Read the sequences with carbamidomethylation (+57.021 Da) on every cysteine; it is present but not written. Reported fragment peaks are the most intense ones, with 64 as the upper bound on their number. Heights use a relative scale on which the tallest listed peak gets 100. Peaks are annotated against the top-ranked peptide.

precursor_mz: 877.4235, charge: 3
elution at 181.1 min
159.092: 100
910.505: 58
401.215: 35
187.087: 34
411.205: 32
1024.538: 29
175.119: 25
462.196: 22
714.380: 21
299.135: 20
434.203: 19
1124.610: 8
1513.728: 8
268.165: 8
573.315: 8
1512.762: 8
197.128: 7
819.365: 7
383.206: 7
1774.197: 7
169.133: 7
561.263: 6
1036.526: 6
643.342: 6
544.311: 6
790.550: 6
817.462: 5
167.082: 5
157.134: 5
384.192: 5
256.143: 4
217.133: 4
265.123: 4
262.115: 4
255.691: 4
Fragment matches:
y(1)	175.119
y(3)	401.215
y(5)	643.342
y(6)	714.380
y(8)	910.505
y(9)	1024.538
y(13)	1512.762
b(3)	411.205
y(3)-NH3	384.192
a(2)	197.128
a(3)	383.206
PVA internal	268.165
PSN internal	299.135
PSNY internal	462.196
Imm-W	159.092
Suggested sequence: (-17.03)-QLWFPSNYVEEMVNPVALEPER
Chance of being right: 90%
Other contenders: nothing close
Elemental formula: C121H176N28O36S
Theoretical neutral mass: 2629.2523 Da
Error: -1.4 ppm
Source protein: 1-phosphatidylinositol 4,5-bisphosphate phosphodiesterase gamma-1 (PLCG1, P19174)
Residues the ladder does not order: Q1-W3, F4-V9, E10-V13, P15-V16, L18-E19, P20-E21

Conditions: Sample source (organism): Homo sapiens. Conditions of this sample: strain: HEK-293; material: cells. Enzymatic digestion was performed using trypsin. The experiment used HCD for fragmentation.